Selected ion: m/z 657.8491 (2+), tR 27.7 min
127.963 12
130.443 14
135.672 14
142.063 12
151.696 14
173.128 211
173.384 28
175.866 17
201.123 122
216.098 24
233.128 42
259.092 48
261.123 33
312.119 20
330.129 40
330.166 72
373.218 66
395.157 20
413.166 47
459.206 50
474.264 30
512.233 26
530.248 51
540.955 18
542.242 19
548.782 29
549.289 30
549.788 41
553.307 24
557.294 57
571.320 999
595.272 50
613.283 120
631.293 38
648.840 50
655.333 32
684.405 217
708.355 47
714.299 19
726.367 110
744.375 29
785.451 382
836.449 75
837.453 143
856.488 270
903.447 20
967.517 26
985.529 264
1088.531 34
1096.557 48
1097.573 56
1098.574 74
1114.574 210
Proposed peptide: SLEQ(deam)ATLPTPTR
Reliability: very high
Modified residues: deamidation on Q4
Precursor mass error: +0.7 ppm
Backbone bonds with an ion: 8 of 11
From protein: Acetoin:2,6-dichlorophenolindophenol oxidoreductase subunit beta (acoB, A0A0D8FYN8)
Organism: Ferrimicrobium acidiphilum
Order taken from the database: S1-L2, P10-R12
Peak labels:
m/z 571.320: y5+
m/z 785.451: y7+
m/z 856.488: y8+
m/z 985.529: y9+
m/z 684.405: y6+
m/z 173.128: a2+
m/z 1114.574: y10+
m/z 201.123: b2+
m/z 613.283: b6-H2O+
m/z 726.367: b7-H2O+
m/z 330.166: b3+
m/z 373.218: y3+
m/z 530.248: b5+
m/z 459.206: b4+
m/z 648.840: prec-H2O++
m/z 259.092: int EQ(deam)
m/z 1096.557: y10-H2O+
m/z 330.129: int EQ(deam)A
m/z 631.293: b6+
m/z 474.264: y4+
m/z 548.782: y10-H2O++
m/z 744.375: b7+
m/z 967.517: y9-H2O+
m/z 512.233: b5-H2O+
m/z 553.307: y5-H2O+
m/z 312.119: int EQ(deam)A-H2O

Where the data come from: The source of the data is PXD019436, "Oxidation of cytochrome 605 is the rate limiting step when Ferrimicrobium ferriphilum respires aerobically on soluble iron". The sample is from Ferrimicrobium acidiphilum DSM 19497. Experimental condition: strain: DSM 19497; material: cells. Digest: trypsin. Acquisition details: instrument Orbitrap Fusion, fragmentation HCD.